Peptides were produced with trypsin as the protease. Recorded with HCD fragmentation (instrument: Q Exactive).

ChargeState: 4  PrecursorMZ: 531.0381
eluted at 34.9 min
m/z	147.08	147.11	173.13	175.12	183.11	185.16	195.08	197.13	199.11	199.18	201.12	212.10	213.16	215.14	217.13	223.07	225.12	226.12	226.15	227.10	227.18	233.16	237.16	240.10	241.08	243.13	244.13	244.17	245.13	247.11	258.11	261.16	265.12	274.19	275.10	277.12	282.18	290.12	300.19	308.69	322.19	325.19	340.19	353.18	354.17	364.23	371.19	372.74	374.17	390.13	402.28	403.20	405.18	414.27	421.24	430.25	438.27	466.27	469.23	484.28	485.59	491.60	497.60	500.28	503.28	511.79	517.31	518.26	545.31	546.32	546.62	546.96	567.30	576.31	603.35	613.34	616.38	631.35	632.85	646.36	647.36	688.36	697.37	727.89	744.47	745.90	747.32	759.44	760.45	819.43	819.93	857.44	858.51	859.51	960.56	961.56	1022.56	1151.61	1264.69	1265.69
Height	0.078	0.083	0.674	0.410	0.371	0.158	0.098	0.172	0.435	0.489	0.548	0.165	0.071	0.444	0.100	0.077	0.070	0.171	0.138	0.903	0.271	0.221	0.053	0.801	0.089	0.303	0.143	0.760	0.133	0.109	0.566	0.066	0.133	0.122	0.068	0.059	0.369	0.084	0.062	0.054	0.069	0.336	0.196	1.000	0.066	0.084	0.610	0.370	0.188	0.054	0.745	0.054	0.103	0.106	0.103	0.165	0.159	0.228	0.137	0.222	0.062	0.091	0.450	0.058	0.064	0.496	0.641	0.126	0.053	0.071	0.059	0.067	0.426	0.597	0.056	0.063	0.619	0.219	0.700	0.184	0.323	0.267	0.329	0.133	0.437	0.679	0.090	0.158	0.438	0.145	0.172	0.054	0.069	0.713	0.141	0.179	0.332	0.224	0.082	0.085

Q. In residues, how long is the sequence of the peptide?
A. Residues: 17.

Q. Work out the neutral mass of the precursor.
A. Multiplying (m/z − 1.00728) by 4 gives a neutral mass of 2120.123 Da.

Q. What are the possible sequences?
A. {"EQLIFPEIEYDKVDKVR": "almost certain"}

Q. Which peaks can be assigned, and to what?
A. y1 (175.12), PE-28 internal (199.11), LI-28 internal (199.18), EI-28 internal (215.14), FP-28 internal (217.13), EI-18 internal (225.12), PE internal (227.10), LI internal (227.18), IF-28 internal (233.16), b2-18 (240.10), b2-17 (241.08), EI internal (243.13), DK internal (244.13), FP internal (245.13), b2 (258.11), IF internal (261.16), y2 (274.19), y5^2+ (308.69), PEI internal (340.19), b3-18 (353.18), b3-17 (354.17), y6-17^2+ (364.23), b3 (371.19), y6^2+ (372.74), FPE internal (374.17), y3 (402.28), y7-18^2+ (421.24), y7^2+ (430.25), b4-18 (466.27), PEIE internal (469.23), b4 (484.28), y12^3+ (497.60), y4-17 (500.28), y8-17^2+ (503.28), y8^2+ (511.79), y4 (517.31), y13^3+ (546.62), y13^3+ M+1 (546.96), y9-18^2+ (567.30), y9^2+ (576.31), a5 (603.35), b5-18 (613.34), y5 (616.38), b5 (631.35), y10^2+ (632.85), y11-18^2+ (688.36), y11^2+ (697.37), y6 (744.47), y12^2+ (745.90), PEIEYD internal (747.32), y13^2+ (819.43), y13^2+ M+1 (819.93), b7 (857.44), y7 (859.51), y8 (1022.56), y9 (1151.61), y10 (1264.69), y10 M+1 (1265.69)
Likely co-fragmented peptide: VTVLTMGLPK, charge 2, m/z 529.82; its peaks: y1 (147.11), b2 (201.12), y2 (244.17), b3 (300.19), y4 (414.27), y5 (545.31), y6 (646.36), y7 (759.44), y8 (858.51)